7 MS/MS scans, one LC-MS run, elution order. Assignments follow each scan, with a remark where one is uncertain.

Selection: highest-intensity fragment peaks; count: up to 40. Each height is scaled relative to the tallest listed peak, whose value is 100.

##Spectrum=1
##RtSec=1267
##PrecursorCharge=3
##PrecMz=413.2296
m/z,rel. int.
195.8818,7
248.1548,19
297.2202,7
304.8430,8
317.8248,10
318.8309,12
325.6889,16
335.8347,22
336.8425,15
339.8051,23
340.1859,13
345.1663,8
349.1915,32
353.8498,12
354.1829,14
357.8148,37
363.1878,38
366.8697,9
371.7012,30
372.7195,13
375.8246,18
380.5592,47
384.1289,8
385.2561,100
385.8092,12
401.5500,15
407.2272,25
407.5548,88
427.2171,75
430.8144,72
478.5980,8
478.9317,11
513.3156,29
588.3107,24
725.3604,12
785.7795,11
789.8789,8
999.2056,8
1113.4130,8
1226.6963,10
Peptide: RSSLGSHQLPR
Match probability: 80%
Alternatives: none of these, 20%
Annotation: 325.6889 [y5²⁺], 354.1829 [b7-H2O²⁺], 363.1878 [b7²⁺], 385.2561 [y3], 407.2272 [precursor-H2O³⁺], 407.5548 [precursor-NH3³⁺], 427.2171 [b8²⁺], 513.3156 [y4], 588.3107 [b6], 725.3604 [b7]

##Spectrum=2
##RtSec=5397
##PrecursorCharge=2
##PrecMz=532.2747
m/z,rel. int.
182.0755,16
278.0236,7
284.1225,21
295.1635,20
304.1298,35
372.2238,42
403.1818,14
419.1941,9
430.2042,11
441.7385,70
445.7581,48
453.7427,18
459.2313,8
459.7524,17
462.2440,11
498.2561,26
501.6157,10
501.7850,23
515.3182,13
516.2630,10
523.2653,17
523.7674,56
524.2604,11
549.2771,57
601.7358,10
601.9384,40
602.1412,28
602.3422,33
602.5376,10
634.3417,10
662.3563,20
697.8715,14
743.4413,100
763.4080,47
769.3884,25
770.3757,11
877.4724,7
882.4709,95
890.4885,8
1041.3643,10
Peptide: DASRPELLY
Match probability: 65%
Alternatives: none of these, 35%
Annotation: 295.1635 [y2], 430.2042 [b4], 441.7385 [b8²⁺], 523.2653 [precursor-H2O²⁺], 523.7674 [precursor-NH3²⁺], 634.3417 [y5], 769.3884 [b7], 877.4724 [y7], 882.4709 [b8]
Likely co-fragmented peptide: DSVTISWTR (2+), giving 403.1818 [b4], 462.2440 [y3], 516.2630 [b5], 549.2771 [y4], 763.4080 [y6]

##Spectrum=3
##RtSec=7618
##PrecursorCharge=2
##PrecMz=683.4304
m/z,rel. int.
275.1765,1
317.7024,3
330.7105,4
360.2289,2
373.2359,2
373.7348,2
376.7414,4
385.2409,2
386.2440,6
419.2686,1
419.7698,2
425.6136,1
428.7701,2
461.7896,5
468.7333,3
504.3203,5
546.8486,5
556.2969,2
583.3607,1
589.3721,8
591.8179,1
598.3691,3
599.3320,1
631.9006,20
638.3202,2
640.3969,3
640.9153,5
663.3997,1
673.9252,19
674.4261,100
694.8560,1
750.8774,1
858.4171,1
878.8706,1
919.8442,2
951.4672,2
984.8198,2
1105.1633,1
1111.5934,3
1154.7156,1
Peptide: not identified

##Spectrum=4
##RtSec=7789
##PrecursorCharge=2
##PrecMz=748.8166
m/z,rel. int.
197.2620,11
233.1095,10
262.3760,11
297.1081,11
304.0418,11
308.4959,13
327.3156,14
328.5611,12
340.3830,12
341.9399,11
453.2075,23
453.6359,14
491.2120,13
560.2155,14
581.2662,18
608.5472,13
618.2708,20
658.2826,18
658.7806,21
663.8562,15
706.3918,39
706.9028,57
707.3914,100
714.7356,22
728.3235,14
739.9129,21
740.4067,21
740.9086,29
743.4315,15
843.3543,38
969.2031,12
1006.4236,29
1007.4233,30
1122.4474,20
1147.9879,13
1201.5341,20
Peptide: FDLDYDFQRDY
Match probability: 98%
Annotation: 297.1081 [y2], 453.2075 [y3], 491.2120 [b4], 581.2662 [y4], 658.2826 [b10²⁺], 658.7806 [b10²⁺ 13C], 843.3543 [y6], 1006.4236 [y7], 1007.4233 [y7 13C]

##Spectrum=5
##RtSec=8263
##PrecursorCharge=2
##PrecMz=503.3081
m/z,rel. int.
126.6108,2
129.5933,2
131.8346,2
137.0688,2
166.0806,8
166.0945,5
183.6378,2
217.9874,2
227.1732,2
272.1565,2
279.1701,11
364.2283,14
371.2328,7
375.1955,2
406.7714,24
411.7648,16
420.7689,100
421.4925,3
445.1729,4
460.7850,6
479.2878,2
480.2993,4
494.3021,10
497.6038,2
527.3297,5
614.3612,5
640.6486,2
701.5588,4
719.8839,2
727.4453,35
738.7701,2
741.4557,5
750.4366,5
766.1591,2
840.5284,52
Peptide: VRTGLSLLF
Match probability: 60%
Alternatives: LRKESLIF, 25%
Annotation (first sequence): 227.1732 [int(LL)], 279.1701 [y2], 364.2283 [b7²⁺], 411.7648 [b8-H2O²⁺], 420.7689 [b8²⁺], 479.2878 [y4], 494.3021 [precursor-H2O²⁺], 527.3297 [b5], 614.3612 [b6], 727.4453 [b7], 750.4366 [y7], 840.5284 [b8]

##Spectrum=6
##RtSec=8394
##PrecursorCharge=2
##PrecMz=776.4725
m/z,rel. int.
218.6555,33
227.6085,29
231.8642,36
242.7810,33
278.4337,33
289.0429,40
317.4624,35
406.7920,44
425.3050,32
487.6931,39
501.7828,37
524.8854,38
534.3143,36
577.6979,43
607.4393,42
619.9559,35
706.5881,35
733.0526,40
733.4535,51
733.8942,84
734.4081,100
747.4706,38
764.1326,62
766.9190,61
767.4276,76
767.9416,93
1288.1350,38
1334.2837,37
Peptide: no confident match

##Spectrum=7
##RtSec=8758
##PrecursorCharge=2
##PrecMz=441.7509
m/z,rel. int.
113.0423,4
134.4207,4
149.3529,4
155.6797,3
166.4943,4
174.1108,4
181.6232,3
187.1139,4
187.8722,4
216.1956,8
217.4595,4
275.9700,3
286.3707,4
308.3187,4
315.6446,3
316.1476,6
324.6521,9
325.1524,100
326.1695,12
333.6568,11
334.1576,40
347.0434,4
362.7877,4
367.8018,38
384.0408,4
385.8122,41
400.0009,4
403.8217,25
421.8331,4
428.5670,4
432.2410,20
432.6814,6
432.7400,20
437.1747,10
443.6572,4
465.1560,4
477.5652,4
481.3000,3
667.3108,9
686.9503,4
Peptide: none found

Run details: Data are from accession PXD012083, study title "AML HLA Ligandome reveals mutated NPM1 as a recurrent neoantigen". The sample material stems from Homo sapiens. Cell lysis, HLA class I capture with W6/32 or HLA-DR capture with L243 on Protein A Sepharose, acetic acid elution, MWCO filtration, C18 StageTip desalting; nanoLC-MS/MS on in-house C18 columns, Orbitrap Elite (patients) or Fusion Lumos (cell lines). Experimental condition: material: peripheral blood mononuclear cells; clinical group: acute myeloid leukemia; extract: HLA-bound peptides (immunoprecipitation). These are peptides measured without any protease digest. Fragment ions were generated by CID.